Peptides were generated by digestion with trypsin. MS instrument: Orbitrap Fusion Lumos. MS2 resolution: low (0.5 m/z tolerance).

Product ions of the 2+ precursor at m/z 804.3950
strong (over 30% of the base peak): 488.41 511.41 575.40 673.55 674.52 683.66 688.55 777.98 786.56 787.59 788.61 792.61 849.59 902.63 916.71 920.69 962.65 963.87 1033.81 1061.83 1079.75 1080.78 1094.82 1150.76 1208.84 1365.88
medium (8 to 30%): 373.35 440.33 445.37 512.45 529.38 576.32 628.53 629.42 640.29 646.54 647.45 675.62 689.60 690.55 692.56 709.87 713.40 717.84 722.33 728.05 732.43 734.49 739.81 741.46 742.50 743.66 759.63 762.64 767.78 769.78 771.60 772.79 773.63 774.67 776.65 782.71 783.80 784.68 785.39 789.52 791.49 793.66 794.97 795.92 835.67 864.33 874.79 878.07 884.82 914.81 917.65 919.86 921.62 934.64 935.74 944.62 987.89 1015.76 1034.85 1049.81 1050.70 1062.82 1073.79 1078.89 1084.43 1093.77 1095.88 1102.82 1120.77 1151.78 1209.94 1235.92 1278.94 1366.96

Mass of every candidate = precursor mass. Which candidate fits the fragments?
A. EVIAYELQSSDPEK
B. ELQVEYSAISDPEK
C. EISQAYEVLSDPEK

EISQAYEVLSDPEK, labeled C. Matching b and y ions: 9 for A, 14 for B and 19 for C.

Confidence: 99%
Marked peaks: 373.35 y3, 488.41 y4, 575.40 y5, 688.55 y6, 787.59 y7, 916.71 y8, 1079.75 y9, 1150.76 y10, 1278.94 y11, 1365.88 y12, 683.66 y12^2+, 529.38 b5, 692.56 b6, 920.69 b8, 1033.81 b9, 1120.77 b10, 440.33 b4-18, 511.41 b5-18, 674.52 b6-18, 902.63 b8-18, 1015.76 b9-18, 1102.82 b10-18, 576.32 y5 isotope, 675.62 b6-18 isotope, 689.60 y6 isotope, 788.61 y7 isotope, 917.65 y8 isotope, 921.62 b8 isotope, 1034.85 b9 isotope, 1080.78 y9 isotope, 1151.78 y10 isotope, 1366.96 y12 isotope